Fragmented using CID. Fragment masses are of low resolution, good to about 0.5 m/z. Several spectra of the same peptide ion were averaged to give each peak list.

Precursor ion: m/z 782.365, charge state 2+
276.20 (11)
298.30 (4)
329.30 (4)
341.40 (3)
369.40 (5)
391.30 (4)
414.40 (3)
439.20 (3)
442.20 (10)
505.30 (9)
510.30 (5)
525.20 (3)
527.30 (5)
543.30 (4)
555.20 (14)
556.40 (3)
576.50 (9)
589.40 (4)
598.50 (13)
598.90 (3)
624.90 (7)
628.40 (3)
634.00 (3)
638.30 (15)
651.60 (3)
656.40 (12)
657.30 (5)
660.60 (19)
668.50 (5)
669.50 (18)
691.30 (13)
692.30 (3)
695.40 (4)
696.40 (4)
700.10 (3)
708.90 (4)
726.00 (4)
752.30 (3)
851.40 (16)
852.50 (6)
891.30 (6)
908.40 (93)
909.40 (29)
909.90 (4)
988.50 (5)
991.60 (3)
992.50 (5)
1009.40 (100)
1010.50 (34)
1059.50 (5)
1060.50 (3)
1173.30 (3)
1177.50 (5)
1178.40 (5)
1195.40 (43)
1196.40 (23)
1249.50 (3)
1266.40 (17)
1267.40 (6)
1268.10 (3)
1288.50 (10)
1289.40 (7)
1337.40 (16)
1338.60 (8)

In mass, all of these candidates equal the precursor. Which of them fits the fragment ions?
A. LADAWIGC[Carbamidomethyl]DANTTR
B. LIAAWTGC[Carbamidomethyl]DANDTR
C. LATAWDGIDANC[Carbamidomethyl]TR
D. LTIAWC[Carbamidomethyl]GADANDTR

B: LIAAWTGC[Carbamidomethyl]DANDTR.

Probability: 99%
Annotated peaks:
y2 276.20
b3 298.30
a4 341.40
b4 369.40
y3 391.30
y4 505.30
a5 527.30
b5 555.20
y5 576.50
y10(2+) 598.50
a6 628.40
y11(2+) 634.00
b6-18 638.30
b6 656.40
b6 iso1 657.30
y12(2+) 669.50
y6 691.30
y6 iso1 692.30
b7-18 695.40
y13(2+) 726.00
y7 851.40
y7 iso1 852.50
y8-17 891.30
y8 908.40
y8 iso1 909.40
b9 988.50
y9-17 992.50
y9 1009.40
y9 iso1 1010.50
b10 1059.50
b10 iso1 1060.50
y10-18 1177.50
y10-17 1178.40
y10 1195.40
y10 iso1 1196.40
y11-17 1249.50
y11 1266.40
y11 iso1 1267.40
b12 1288.50
b12 iso1 1289.40
y12 1337.40
y12 iso1 1338.60